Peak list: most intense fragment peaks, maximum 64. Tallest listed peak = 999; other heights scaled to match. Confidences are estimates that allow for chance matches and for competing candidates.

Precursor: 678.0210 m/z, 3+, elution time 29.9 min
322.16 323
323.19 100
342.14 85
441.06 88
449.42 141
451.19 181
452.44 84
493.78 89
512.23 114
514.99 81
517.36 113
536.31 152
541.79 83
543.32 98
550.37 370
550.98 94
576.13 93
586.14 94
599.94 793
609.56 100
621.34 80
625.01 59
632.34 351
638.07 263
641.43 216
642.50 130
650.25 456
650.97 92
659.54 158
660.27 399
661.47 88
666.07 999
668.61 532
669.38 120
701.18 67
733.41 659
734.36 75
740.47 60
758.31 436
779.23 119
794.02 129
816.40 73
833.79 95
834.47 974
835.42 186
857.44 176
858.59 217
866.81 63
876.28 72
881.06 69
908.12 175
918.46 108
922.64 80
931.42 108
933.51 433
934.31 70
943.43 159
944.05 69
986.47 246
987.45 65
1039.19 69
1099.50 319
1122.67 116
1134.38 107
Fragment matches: {"b9^2": 493.78, "y10-H2O^2": 514.99, "y5": 517.36, "b10^2": 550.37, "b11^2": 599.94, "y6": 632.34, "y12^2": 638.07, "b12-H2O^2": 641.43, "b12^2": 650.25, "b13^2": 701.18, "y7": 733.41, "y7 13C": 734.36, "b7-H2O": 740.47, "b15^2": 794.02, "y8-H2O": 816.40, "y8": 834.47, "y8 13C": 835.42, "b16^2": 858.59, "y16^2": 866.81, "b17^2": 908.12, "y17-H2O^2": 922.64, "y17^2": 931.42, "y9": 933.51, "y9 13C": 934.31, "b18^2": 943.43, "b9": 986.47, "b9 13C": 987.45, "b10": 1099.50}
Likeliest peptide: VAEC(+57.02)GKIPMIVTTDAEVAK
Match confidence: 99%
PTMs: carbamidomethylation on C4
Elemental formula: C87H150N22O29S2
Bond coverage: 13 of 18
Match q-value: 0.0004
From protein: Acetyl-CoA decarbonylase/synthase complex subunit gamma (FXB42_03305, A0A5D0WUF0)
Organism: Acetobacterium wieringae
Order not fixed by the main ion series: V1-A2, C4-I7, P8-M9

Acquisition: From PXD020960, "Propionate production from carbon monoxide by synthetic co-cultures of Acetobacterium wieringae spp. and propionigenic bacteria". The study's record names Acetobacterium wieringae and Anaerotignum neopropionicum DSM 3847. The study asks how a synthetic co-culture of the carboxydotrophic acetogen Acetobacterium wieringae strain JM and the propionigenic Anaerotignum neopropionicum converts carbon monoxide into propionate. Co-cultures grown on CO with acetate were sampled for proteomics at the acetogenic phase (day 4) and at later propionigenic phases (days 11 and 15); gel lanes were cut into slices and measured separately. Sample conditions: strain: Acetobacterium wieringae strain JM + Anaerotignum neopropionicum DSM 3847; material: cell pellet; treatment: carbon monoxide with 20 mM acetate; medium: basal medium with 1 mM formate, 0.1 g/L yeast extract, 20 mM acetate, CO/N2/CO2 (50:30:20) headspace; time: day 15; extract: SDS lysate, in-gel trypsin digest; fraction: gel slice 1. Cleavage enzyme: trypsin. Setup: LTQ Orbitrap, CID. Low-resolution MS/MS; allow 0.5 m/z on fragment masses.